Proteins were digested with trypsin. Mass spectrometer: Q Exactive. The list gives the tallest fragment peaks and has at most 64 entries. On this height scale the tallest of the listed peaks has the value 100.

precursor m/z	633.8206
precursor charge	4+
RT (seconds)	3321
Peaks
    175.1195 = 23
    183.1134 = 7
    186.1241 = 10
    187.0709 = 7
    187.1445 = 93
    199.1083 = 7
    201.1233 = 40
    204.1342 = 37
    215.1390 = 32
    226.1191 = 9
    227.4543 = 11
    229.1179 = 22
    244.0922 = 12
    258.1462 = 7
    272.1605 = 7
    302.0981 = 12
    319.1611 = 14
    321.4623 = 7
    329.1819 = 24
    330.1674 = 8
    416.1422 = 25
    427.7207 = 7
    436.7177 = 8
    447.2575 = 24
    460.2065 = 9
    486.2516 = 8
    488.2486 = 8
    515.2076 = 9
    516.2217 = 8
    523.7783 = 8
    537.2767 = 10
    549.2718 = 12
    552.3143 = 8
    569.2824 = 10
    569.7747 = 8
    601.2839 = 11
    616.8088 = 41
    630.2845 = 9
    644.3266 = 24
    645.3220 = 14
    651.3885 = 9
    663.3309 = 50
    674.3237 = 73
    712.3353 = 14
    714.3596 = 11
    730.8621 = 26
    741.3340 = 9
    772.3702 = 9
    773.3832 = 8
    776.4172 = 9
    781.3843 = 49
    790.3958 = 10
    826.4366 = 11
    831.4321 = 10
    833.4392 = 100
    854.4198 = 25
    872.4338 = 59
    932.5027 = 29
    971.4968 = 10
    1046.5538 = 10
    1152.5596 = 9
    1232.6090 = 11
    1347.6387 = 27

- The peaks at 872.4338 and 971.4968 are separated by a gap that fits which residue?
  Difference 99.0630, in line with valine (V) (residue mass 99.0684).

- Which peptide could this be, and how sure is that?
  VEKDEISAVTIDGENVGITDKDGK
Certainty: high, 99%
Close rivals: none in contention

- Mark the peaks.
  204.1342  y2 +GK
319.1611  y3 +D
447.2575  y4 +K
663.3309  y6 +TD
776.4172  y7 +I
833.4392  y8 +G
932.5027  y9 +V
1046.5538  y10 +N
523.7783  y10²⁺
1232.6090  y12 +GE
616.8088  y12²⁺
1347.6387  y13 +D
674.3237  y13²⁺
730.8621  y14²⁺ +I
781.3843  y15²⁺ +T
229.1179  b2 +VE
601.2839  b5 +KDE
714.3596  b6 +I
872.4338  b8 +SA
436.7177  b8²⁺
971.4968  b9 +V
486.2516  b9²⁺
186.1241  y2-H2O
645.3220  y6-H2O
772.3702  y15-H2O²⁺
854.4198  b8-H2O
427.7207  b8-H2O²⁺
201.1233  a2
187.0709  internal GE
187.1445  internal TI-CO
215.1390  internal TI
244.0922  internal EN
258.1462  internal EK
272.1605  internal ISA
302.0981  internal DGE
330.1674  internal EIS
416.1422  internal DGEN
460.2065  internal TDKD

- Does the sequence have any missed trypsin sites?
  2, located after K3 and K21.

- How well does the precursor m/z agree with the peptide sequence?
  The m/z calculates to 633.8223, so the error is -2.7 ppm.